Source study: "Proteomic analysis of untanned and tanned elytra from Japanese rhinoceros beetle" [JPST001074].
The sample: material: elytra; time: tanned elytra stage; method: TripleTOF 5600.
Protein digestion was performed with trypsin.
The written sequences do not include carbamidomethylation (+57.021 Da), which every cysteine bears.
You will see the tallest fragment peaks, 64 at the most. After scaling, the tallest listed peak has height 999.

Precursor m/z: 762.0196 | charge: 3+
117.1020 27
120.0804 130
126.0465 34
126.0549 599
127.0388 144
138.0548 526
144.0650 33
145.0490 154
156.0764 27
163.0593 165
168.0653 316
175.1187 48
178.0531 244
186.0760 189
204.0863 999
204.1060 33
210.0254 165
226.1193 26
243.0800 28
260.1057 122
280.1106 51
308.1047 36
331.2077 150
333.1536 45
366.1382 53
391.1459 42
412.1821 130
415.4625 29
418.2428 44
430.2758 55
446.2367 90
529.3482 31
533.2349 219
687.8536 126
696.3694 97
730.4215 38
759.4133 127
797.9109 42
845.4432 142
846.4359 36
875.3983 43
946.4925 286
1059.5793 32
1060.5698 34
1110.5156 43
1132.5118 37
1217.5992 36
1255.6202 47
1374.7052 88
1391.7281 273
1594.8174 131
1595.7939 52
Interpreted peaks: y1 +R at 175.1187, y3 +GV at 331.2077, y4 +V at 430.2758, y5 +V at 529.3482, y7 +NS at 730.4215, y8 +D at 845.4432, y9 +T at 946.4925, y10 +I at 1059.5793, b3 +FAN at 333.1536, b4 +I at 446.2367, b12 at 1217.5992, a4 at 418.2428, ox HexNAc fragment at 138.0548, ox HexNAc fragment at 144.0650, ox HexNAc-2H2O at 168.0653, ox HexNAc-H2O at 186.0760, ox HexNAc at 204.0863, ox HexHexNAc at 366.1382, Y0^2+ at 696.3694, Y1^2+ at 797.9109, Y0 at 1391.7281, Y1 at 1594.8174, F immonium at 120.0804
Putative peptide: FAN[Glycan:HexNAc2Hex3]ITDNSVVGVR
Chance of being right: 90%
Formula: C94H154N20O45 | Share of listed intensity explained: 57% | Bonds covered: 8 of 12 | Measured neutral mass: 2283.037 Da